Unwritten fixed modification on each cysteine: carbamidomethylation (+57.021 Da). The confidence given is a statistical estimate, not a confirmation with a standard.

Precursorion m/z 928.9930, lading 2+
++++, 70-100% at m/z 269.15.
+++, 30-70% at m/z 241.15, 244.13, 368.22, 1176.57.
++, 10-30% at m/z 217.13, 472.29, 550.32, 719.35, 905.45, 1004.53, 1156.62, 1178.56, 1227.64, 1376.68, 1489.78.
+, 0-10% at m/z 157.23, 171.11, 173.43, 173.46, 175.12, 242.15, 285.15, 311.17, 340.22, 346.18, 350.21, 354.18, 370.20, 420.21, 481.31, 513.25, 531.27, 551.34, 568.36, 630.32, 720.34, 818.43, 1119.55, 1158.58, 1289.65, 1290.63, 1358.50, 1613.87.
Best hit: [+26.0157]-ELVISIGDVSVSCPSLR (probable, 85%)
Mods: an acetaldehyde adduct on the N-terminus
Calculated mass: 1855.9713 Da
Matched intensity: 65%
Bonds covered: 12 of 16
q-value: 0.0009
Protein: Regulator of G-protein signaling 7-binding protein (Rgs7bp, Q8BQP9)
Location: 69-85
Protein's organism: Mus musculus
Precursor neutral mass: 1855.971 Da
Stretches of unproven order: E1-L2, S12-C13, P14-L16
Explained peaks:
175.12,y1
241.15,a2
269.15,b2
340.22,a3
350.21,b3-H2O
368.22,b3
472.29,y4
481.31,b4
550.32,b5-H2O
719.35,y6
818.43,y7
905.45,y8
1004.53,y9
1119.55,y10
1158.58,y11-H2O
1176.57,y11
1289.65,y12
1376.68,y13
1489.78,y14

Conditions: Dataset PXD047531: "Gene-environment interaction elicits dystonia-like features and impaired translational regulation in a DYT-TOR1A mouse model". Species of origin: Mus musculus. Tissue lysed in RIPA buffer, acetone precipitated, reduced and alkylated, separated by SDS-PAGE, each lane cut into 15 slices and digested in-gel with trypsin; nanoLC-MS/MS on Orbitrap Fusion, 30 min C18 gradient, HCD, data-dependent label-free acquisition. The sample: material: cerebral cortex; treatment: naive (no nerve injury); fraction: 5. Digestion: trypsin. Mass spectrometer Orbitrap Fusion, fragmentation HCD.